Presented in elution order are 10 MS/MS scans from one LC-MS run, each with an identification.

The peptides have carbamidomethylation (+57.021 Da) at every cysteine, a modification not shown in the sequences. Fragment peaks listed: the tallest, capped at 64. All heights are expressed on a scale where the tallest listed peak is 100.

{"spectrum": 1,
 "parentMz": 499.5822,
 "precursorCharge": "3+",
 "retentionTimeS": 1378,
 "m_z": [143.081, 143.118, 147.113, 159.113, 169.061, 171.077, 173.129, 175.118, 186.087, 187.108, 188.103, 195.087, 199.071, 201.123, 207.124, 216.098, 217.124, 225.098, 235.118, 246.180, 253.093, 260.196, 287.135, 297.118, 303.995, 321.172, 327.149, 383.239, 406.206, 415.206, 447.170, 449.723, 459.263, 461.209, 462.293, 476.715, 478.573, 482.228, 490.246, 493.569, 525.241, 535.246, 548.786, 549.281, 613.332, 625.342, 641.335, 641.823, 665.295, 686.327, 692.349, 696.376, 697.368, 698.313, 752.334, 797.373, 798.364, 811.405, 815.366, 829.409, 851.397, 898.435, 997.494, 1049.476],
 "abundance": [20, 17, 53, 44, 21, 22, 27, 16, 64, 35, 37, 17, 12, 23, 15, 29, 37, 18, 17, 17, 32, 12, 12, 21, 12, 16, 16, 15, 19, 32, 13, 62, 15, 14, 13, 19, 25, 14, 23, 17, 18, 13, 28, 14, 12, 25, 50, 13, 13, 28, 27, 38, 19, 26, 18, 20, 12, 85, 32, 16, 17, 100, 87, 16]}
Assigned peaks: 147.11: y1 | 188.10: a2 | 199.07: b2-NH3 | 216.10: b2 | 260.20: y2 | 287.14: internal TGQ | 406.21: y7-H2O²⁺ | 415.21: y7²⁺ | 462.29: y4 | 490.25: y9-H2O²⁺ | 548.79: y10²⁺ | 641.34: y12²⁺ | 692.35: y6 | 811.41: y7-H2O | 829.41: y7 | 997.49: y9
Best match: NTGQVPAHDDTTIK [almost certain, 99%]
Calculated mass: 1495.7267 Da | From protein: KN motif and ankyrin repeat domain-containing protein 2 (KANK2, Q1LZH7) | Species: Bos taurus | Residues the ladder does not order: N1-T2, G3-Q4, P6-A7

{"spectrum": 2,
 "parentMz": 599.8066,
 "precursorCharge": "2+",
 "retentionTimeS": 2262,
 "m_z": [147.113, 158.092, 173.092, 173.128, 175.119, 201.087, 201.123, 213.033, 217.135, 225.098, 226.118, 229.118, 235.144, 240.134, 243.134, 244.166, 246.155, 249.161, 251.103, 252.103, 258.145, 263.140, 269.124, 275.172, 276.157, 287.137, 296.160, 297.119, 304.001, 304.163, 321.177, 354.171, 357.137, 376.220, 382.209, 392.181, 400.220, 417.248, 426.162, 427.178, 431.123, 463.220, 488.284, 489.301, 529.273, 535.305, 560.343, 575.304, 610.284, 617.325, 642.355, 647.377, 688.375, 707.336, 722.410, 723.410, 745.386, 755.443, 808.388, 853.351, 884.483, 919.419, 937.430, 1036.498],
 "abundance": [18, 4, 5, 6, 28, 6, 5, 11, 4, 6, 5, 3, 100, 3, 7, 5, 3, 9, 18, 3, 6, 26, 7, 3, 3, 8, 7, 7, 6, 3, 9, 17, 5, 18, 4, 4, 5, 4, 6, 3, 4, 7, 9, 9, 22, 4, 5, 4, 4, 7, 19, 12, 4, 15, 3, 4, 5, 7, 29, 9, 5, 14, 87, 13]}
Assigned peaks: 158.09: y1-NH3 | 175.12: y1 | 246.16: y2 | 287.14: a3 | 297.12: b3-H2O | 426.16: b4-H2O | 529.27: y5 | 642.36: y6 | 755.44: y7 | 884.48: y8
Best match: EGQEILGPEAR [almost certain, 99%]
Calculated mass: 1197.5990 Da | Residues the ladder does not order: E1-Q3, G7-E9

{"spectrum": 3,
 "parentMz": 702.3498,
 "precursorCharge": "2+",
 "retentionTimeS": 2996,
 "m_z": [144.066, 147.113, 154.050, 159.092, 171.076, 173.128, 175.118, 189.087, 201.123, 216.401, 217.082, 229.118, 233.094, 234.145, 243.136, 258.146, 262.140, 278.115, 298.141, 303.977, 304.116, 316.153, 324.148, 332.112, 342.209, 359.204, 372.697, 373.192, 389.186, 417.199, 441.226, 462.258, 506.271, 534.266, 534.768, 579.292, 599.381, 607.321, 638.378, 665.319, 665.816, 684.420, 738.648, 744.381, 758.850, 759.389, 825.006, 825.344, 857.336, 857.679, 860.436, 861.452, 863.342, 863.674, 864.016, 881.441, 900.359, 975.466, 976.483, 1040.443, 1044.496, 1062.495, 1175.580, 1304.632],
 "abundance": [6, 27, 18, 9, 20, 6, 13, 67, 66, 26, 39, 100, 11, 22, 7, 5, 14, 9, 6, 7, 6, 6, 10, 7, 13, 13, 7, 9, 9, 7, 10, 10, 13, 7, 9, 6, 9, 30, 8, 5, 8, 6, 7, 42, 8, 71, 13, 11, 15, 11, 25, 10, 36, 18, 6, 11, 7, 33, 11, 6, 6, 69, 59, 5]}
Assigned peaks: 147.11: y1 | 189.09: internal DT-CO | 201.12: a2 | 217.08: internal DT | 229.12: b2 | 243.14: internal EL | 262.14: y2 | 298.14: internal PAE | 304.12: internal SDT | 316.15: internal LSD | 417.20: internal LSDT | 462.26: y4 | 579.29: y11-H2O²⁺ | 759.39: y7 | 860.44: y8 | 975.47: y9 | 1044.50: y10-H2O | 1062.50: y10 | 1175.58: y11 | 1304.63: y12
Best match: VELSDTPAESLDK [almost certain, 99%]
Calculated mass: 1402.6828 Da | Residues the ladder does not order: P7-E9, S10-L11

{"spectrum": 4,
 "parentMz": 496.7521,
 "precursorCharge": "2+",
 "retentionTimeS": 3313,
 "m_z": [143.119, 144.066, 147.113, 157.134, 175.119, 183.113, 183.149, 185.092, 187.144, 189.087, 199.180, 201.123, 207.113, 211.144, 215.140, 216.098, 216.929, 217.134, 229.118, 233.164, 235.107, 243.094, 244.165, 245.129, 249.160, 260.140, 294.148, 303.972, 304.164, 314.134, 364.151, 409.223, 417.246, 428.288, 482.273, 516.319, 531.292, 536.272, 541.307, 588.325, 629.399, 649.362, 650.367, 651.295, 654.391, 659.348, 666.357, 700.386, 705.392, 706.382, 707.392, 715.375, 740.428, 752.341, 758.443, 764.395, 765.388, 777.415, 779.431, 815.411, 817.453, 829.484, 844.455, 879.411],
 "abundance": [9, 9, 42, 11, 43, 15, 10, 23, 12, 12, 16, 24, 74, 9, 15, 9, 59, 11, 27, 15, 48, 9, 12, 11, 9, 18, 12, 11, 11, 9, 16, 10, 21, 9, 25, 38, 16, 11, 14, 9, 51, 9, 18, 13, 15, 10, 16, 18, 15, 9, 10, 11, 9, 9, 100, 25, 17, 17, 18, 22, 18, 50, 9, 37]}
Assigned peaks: 147.11: y1 | 201.12: a2 | 229.12: b2 | 294.15: y2 | 536.27: y4 | 651.30: y5 | 700.39: y6-CH4SO | 764.40: y6 | 815.41: y7-CH4SO | 879.41: y7
Best match: IDLDELM(+15.99)K [highly likely, 90%]
Calculated mass: 991.4896 Da | From protein: ARB2 cotranscriptional regulator A (ARB2A, A0A3Q1NM09) | Species: Bos taurus | Residues the ladder does not order: E5-L6
Likely co-fragmented peptide: YAELVLER [z=2] - 175.12: y1 | 235.11: b2 | 304.16: y2 | 364.15: b3 | 417.25: y3 | 629.40: y5 | 758.44: y6

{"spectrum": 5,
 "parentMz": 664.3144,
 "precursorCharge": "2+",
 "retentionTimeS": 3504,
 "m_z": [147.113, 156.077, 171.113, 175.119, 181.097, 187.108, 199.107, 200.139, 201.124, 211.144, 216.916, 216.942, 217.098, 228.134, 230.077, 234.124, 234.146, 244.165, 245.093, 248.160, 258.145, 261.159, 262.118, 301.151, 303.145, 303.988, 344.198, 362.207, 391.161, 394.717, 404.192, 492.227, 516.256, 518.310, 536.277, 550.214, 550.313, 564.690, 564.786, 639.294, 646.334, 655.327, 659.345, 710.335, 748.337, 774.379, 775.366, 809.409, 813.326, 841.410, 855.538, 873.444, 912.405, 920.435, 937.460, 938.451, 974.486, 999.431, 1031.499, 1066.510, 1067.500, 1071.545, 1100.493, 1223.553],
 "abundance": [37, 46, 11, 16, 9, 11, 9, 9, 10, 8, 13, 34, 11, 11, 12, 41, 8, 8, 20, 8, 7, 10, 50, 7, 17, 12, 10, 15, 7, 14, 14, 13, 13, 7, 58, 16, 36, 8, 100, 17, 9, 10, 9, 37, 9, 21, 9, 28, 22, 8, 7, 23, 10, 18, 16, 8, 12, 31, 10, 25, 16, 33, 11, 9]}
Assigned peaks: 147.11: y1 | 234.12: a2 | 245.09: b2-NH3 | 248.16: y2 | 262.12: b2 | 391.16: b3 | 492.23: y4 | 639.29: y5 | 710.34: y6 | 809.41: y7 | 920.44: y8-NH3 | 937.46: y8 | 1066.51: y9
Best match: NFEQVAFDETK [almost certain, 99%]
Calculated mass: 1326.6092 Da | From protein: protein disulfide-isomerase (PDIA2, F1N602) | Species: Bos taurus | Residues the ladder does not order: N1-F2, D8-E9

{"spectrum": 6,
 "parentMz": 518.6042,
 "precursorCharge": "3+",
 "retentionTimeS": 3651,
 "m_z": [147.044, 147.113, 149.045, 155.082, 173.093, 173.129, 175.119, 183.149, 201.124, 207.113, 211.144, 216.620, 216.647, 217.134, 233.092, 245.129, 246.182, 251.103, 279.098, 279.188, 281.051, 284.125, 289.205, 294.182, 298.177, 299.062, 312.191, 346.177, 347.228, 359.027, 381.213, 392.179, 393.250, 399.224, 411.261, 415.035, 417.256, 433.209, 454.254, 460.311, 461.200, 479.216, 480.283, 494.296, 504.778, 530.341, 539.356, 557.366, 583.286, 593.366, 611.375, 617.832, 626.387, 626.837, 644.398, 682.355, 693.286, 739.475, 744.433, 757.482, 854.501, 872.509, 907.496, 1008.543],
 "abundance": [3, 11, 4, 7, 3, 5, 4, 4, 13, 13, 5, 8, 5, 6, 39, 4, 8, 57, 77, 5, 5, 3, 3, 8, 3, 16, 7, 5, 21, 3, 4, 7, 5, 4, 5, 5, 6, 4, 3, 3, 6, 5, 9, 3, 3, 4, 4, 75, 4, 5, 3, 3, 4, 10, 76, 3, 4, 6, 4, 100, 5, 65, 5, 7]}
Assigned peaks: 155.08: b2-H2O | 173.09: b2 | 175.12: y1 | 284.13: b3-H2O | 417.26: y4 | 454.25: y8²⁺ | 504.78: y9²⁺ | 530.34: y5 | 617.83: y11-H2O²⁺ | 626.84: y11²⁺ | 682.36: y12-H2O²⁺ | 744.43: y7 | 907.50: y8 | 1008.54: y9
Best match: ATEPFTYDVIGGKR [highly likely, 90%]
Calculated mass: 1552.7886 Da | From protein: Uncharacterized protein (IFI16, A0A3Q1MUY5) | Species: Bos taurus | Residues the ladder does not order: A1-T2, P4-F5, D8-V9, G11-K13
Likely co-fragmented peptide: YDLSPITVK [z=2] - 147.11: y1 | 246.18: y2 | 279.10: b2 | 347.23: y3 | 392.18: b3 | 460.31: y4 | 479.22: b4 | 557.37: y5 | 644.40: y6 | 757.48: y7 | 872.51: y8

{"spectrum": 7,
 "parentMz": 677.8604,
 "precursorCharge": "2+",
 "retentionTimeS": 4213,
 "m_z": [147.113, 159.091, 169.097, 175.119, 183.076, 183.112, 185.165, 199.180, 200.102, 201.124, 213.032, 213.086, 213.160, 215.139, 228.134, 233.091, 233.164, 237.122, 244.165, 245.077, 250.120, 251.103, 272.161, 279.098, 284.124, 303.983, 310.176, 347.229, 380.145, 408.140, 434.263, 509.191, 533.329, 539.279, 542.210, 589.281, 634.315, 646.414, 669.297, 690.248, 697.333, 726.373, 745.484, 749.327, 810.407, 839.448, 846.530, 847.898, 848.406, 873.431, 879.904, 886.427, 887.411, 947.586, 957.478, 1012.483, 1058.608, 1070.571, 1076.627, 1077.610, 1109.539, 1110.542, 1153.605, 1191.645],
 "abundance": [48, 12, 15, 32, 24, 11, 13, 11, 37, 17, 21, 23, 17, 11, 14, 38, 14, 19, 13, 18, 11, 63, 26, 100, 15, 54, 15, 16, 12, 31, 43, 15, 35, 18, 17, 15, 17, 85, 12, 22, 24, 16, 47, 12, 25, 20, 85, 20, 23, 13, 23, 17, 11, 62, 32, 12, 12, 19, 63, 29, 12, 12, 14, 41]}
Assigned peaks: 147.11: y1 | 183.11: internal TV-H2O | 185.17: internal VL-CO | 201.12: internal TV | 213.16: internal VL | 245.08: internal DE | 251.10: a2 | 279.10: b2 | 347.23: y3 | 380.15: a3 | 408.14: b3 | 434.26: y4 | 509.19: b4 | 533.33: y5 | 646.41: y6 | 745.48: y7 | 846.53: y8 | 947.59: y9 | 1058.61: y10-H2O | 1076.63: y10 | 1191.65: y11
Best match: YDETTVLVSSLK [almost certain, 99%]
Calculated mass: 1353.7028 Da | From protein: Ubiquitin-like modifier-activating enzyme ATG7 (ATG7, A0AAA9T663) | Species: Bos taurus | Residues the ladder does not order: S10-L11

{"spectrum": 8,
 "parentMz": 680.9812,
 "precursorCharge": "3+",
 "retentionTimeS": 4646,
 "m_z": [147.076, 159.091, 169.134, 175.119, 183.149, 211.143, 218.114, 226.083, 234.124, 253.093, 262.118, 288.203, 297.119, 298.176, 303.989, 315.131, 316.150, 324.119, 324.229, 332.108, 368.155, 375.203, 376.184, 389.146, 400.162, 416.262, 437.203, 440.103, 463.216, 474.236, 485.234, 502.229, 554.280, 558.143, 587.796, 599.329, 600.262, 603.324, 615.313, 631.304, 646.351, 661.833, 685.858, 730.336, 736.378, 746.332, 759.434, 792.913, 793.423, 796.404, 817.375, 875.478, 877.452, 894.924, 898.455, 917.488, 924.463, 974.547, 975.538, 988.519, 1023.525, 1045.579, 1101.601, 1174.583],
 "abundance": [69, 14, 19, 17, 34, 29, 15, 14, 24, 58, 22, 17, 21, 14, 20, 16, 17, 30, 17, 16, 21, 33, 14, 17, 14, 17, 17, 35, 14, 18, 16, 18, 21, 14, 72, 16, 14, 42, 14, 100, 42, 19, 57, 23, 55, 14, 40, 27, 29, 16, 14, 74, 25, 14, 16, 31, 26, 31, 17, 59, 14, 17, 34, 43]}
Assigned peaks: 175.12: y1 | 253.09: b2 | 400.16: b3 | 554.28: y5 | 661.83: y12²⁺ | 796.40: y7 | 894.92: y16²⁺ | 924.46: y8 | 1023.53: y9
Best match: DHFGDFPAMVQELHQGGR [highly likely, 90%]
Calculated mass: 2039.9272 Da | From protein: Lysosomal alpha-glucosidase (GAA, Q9MYM4) | Species: Bos taurus | Residues the ladder does not order: D1-H2, G4-F6, P7-M9, E12-L13, H14-G17

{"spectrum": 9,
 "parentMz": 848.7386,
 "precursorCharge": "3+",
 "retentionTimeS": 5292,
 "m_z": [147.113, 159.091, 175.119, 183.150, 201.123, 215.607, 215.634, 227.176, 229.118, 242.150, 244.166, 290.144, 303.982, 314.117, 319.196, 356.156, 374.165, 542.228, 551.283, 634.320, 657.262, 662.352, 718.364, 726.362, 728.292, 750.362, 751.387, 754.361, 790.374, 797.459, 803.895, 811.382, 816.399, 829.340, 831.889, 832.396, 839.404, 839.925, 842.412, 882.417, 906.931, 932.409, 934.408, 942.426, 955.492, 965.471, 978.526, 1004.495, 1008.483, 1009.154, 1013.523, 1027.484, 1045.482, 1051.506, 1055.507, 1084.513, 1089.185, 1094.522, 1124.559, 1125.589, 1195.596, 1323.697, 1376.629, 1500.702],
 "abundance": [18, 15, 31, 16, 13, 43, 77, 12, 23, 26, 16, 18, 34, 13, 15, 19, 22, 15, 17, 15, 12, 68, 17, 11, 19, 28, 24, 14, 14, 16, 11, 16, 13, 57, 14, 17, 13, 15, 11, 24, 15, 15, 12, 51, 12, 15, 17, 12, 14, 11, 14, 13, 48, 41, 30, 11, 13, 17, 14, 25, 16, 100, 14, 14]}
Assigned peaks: 175.12: y1 | 183.15: a2 | 290.14: y2 | 542.23: y4 | 657.26: y5 | 718.36: y13-CH4SO²⁺ | 726.36: a7 | 728.29: y6 | 750.36: y13²⁺ | 754.36: b7 | 829.34: y7 | 831.89: y14²⁺ | 832.40: y14²⁺ M+1 | 882.42: b8 | 942.43: y8 | 1027.48: b9-H2O | 1045.48: b9 | 1055.51: y9
Best match: LPEADDIQYPSM(+15.99)LLLTADHDDR [almost certain, 99%]
Calculated mass: 2543.1850 Da | From protein: Prolyl endopeptidase (PREP, Q9XTA2) | Species: Bos taurus | Residues the ladder does not order: L1-I7, P10-L13, H19-D20

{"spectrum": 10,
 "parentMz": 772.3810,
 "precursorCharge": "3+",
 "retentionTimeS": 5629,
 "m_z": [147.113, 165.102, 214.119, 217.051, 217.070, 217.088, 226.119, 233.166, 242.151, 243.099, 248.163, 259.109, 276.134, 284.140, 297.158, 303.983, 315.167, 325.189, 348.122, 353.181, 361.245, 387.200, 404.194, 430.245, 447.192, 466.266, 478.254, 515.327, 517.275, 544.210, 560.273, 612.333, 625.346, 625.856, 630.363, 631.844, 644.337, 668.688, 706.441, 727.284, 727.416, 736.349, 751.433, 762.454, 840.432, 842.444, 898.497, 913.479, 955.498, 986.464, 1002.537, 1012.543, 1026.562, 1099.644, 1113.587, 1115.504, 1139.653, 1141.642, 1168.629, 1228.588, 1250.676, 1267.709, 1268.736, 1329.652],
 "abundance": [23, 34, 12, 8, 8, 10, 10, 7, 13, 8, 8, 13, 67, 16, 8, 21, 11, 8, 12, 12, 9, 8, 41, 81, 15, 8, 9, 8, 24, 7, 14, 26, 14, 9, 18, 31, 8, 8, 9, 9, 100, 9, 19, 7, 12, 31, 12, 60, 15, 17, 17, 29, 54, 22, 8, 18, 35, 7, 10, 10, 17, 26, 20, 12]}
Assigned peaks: 147.11: y1 | 248.16: y2 | 348.12: b3 | 361.25: y3 | 447.19: b4 | 560.27: b5 | 751.43: y6 | 898.50: y7 | 1012.54: y8 | 1168.63: y10
Best match: AEM(+15.99)VIEQNTDGVNFYNILTK [highly likely, 90%]
Calculated mass: 2314.1151 Da | From protein: Carboxypeptidase (SCPEP1, Q2NKZ9) | Species: Bos taurus | Residues the ladder does not order: A1-M3, E6-D10, G11-V12, Y15-I17
Likely co-fragmented peptide: FQQLLADPSLPWK [z=2] - 276.13: b2 | 404.19: b3 | 430.25: y3 | 517.28: b4 | 630.36: b5 | 727.42: y6 | 842.44: y7 | 913.48: b8 | 1026.56: y9 | 1113.59: b10 | 1267.71: y11

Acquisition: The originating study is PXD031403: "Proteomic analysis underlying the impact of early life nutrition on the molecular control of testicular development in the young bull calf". The biological source of the sample is Bos taurus. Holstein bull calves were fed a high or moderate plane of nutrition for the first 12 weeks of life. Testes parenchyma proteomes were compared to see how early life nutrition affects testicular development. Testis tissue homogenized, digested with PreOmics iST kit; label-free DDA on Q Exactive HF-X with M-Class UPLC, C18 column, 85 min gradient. Recorded for this sample: material: testes parenchyma. The protease here was trypsin. Peptides were fragmented with HCD.